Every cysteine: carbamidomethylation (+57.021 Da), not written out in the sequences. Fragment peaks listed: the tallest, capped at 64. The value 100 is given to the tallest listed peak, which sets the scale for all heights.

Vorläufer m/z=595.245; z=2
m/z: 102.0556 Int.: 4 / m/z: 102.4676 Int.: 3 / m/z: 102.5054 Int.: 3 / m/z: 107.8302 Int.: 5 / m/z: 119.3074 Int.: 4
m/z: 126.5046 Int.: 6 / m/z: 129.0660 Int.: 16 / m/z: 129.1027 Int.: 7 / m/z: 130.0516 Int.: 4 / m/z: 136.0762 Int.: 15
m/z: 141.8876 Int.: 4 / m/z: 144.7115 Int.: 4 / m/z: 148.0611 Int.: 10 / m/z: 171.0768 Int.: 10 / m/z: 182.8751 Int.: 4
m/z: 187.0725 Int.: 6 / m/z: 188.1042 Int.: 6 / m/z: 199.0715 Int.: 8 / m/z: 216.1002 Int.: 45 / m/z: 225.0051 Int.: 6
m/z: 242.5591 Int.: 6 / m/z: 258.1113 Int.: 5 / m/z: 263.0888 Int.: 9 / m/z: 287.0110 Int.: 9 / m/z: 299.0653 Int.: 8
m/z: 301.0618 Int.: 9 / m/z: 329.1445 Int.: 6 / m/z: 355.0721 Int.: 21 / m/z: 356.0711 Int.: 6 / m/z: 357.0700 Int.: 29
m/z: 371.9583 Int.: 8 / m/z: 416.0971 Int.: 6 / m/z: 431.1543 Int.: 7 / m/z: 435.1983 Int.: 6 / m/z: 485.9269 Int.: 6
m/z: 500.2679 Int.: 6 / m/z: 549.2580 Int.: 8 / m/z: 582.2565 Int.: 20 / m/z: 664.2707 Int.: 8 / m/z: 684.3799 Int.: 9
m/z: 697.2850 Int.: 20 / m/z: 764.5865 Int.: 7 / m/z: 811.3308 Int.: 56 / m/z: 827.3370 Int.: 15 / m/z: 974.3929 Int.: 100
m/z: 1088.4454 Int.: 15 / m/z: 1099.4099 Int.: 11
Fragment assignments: 148.0611 is y1, 263.0888 is y2, 582.2565 is y4, 697.2850 is y5, 811.3308 is y6, 974.3929 is y7, 1088.4454 is y8, 216.1002 is b2, 130.0516 is y1-H2O, 199.0715 is b2-NH3, 188.1042 is a2, 102.0556 is imm. E, 136.0762 is imm. Y
Interpretation: TNYNDRYDE (prob. 0.99)
Elemental formula: C49H68N14O21 | Monoisotopic mass: 1188.4683 Da | Backbone bonds with an ion: 7 of 8 | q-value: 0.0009 | Protein: Large ribosomal subunit protein eL8 (RPL7A, P62424) | Protein positions: 224-232 | Protein's organism: Homo sapiens | Observed mass: 1188.475 Da | Order not fixed by the main ion series: R6-Y7

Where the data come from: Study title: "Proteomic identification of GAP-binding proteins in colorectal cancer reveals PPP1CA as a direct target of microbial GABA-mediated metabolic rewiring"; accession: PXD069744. In terms of species, the sample is from Homo sapiens. Experimental condition: strain: RKO; material: cell lysate; health: colorectal cancer; treatment: glyceraldehyde 3-phosphate. Protein cleavage by trypsin. These are HCD spectra acquired on Orbitrap Fusion Lumos.